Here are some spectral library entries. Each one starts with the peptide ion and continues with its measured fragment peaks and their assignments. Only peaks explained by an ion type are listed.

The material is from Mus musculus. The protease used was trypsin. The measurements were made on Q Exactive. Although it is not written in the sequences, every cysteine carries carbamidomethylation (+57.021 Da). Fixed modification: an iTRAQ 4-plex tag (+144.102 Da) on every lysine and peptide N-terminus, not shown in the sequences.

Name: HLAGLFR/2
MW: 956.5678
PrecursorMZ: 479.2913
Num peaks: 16
110.071 24 imm. H
112.087 7 imm. R-NH3
120.081 22 imm. F
145.108 29 tag ion
158.092 23 y1-NH3
175.119 100 y1
242.150 16 internal-LAG
282.167 9 b1
304.177 10 y2-H2O
305.161 22 y2-NH3
322.188 9 y2
492.293 22 y4
523.310 14 b4
546.305 5 y5-NH3
563.330 35 y5
676.414 59 y6
How sure: 99%

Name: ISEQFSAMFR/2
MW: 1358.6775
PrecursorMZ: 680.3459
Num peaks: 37
101.071 4 imm. Q
104.053 4 imm. M
120.081 17 imm. F
145.108 45 tag ion
158.092 8 y1-NH3
175.119 42 y1
217.082 4 internal-SE
230.198 11 a1
258.109 3 internal-EQ
258.193 15 b1
305.161 18 y2-NH3
322.187 7 y2
345.139 9 internal-SEQ
345.225 5 b2
436.202 7 y3-NH3
446.273 7 a3
453.229 5 y3
474.268 15 b3
492.209 4 internal-SEQF
524.265 7 y4
574.334 4 a4
602.328 20 b4
611.297 17 y5
749.395 10 b5
758.365 21 y6
818.417 10 b6-H2O
836.428 6 b6
868.414 4 y7-H2O
869.400 9 y7-NH3
886.424 31 y7
889.455 10 b7-H2O
907.465 6 b7
997.456 5 y8-H2O
1015.467 16 y8
1084.488 7 y9-H2O
1085.476 4 y9-NH3
1102.498 100 y9
How sure: 99%

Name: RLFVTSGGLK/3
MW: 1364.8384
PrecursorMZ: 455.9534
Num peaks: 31
120.081 21 imm. F
145.061 5 internal-SG
145.109 17 tag ion
151.108 5 b1++
202.082 5 internal-SGG
207.651 10 b2++
281.185 35 b3++
291.215 100 y1
301.213 5 b1
330.718 11 b4++
372.238 18 b5-H2O++
381.242 4 b5++
386.301 4 a2
397.268 13 b2-NH3
404.299 22 y2
414.294 9 b2
415.754 3 b6-H2O++
444.264 4 b7-H2O++
461.321 27 y3
518.342 50 y4
533.368 25 a3
544.337 18 b3-NH3
561.363 41 b3
587.365 4 y5-H2O
605.375 37 y5
632.436 31 a4
643.406 4 b4-NH3
660.432 19 b4
706.422 12 y6
743.469 10 b5-H2O
962.554 4 b8
How sure: 99%

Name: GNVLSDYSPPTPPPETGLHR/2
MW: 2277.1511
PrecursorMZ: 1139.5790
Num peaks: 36
110.071 4 imm. H
145.109 4 tag ion
175.119 17 y1
202.130 8 b1
288.179 8 a2
296.160 5 internal-PPT
312.178 4 y2
316.174 55 b2
387.247 71 a3
415.242 100 b3
482.284 6 y4
500.332 9 a4
528.326 37 b4
583.331 15 y5
597.348 11 b5-H2O
615.357 9 b5
712.376 10 y6
713.362 3 b6-NH3
730.386 68 b6
809.425 8 y7
865.454 8 a7
889.451 8 y8-NH3
893.446 10 b7
906.478 14 y8
952.486 3 a8
962.470 12 b8-H2O
980.483 9 b8
985.517 4 y9-H2O
986.504 15 y9-NH3
1003.531 48 y9
1104.576 4 y10
1201.631 13 y11
1281.662 4 y12-NH3
1298.683 39 y12
1385.713 8 y13
1548.792 7 y14
How sure: 99%